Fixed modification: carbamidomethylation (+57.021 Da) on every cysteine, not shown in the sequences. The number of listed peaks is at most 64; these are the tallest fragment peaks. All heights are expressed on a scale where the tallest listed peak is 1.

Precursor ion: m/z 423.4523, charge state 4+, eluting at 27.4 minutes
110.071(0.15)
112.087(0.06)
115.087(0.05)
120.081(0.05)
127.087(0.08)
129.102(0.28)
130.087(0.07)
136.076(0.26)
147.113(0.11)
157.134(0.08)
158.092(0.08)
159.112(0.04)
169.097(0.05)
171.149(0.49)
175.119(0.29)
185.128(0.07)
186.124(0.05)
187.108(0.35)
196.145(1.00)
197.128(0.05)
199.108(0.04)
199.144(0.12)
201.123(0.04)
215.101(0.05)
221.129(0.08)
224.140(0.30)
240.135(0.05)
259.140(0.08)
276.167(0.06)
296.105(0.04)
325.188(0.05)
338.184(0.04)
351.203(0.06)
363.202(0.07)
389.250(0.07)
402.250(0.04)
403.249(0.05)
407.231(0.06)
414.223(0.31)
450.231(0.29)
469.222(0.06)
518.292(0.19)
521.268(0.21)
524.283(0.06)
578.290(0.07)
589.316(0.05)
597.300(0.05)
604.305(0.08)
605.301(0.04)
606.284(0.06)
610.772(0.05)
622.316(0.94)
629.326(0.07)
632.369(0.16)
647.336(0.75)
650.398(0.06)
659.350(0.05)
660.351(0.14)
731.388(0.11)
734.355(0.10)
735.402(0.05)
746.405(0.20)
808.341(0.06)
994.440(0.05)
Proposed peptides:
- NVEKPESVSDHMYR | fairly confident
Chemical formula: C71H111N21O25S
Explained intensity: 13%
Backbone bonds with an ion: 7 of 13
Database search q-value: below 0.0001
Measured neutral mass: 1689.780 Da
Stretches of unproven order: N1-K4, P5-E6, S7-V8, S9-D10
Peak labels:
110.071  imm H
112.087  imm R-NH3
136.076  imm Y
158.092  y1-NH3
175.119  y1
186.124  a2
338.184  y2
469.222  y3
606.284  y4
610.772  y10 2+
808.341  y6
994.440  y8
Further peaks fit a co-eluting peptide: VVEELTR [z=2] - b2 199.144, y2 276.167, y3 389.250, y4 518.292, y5 647.336, y6 746.405

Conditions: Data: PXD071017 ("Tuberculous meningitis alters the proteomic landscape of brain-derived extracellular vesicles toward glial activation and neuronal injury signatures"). Organism: Oryctolagus cuniculus. Sample conditions: material: brain-derived extracellular vesicles. Enzyme: trypsin. The instrument was Orbitrap Exploris 240.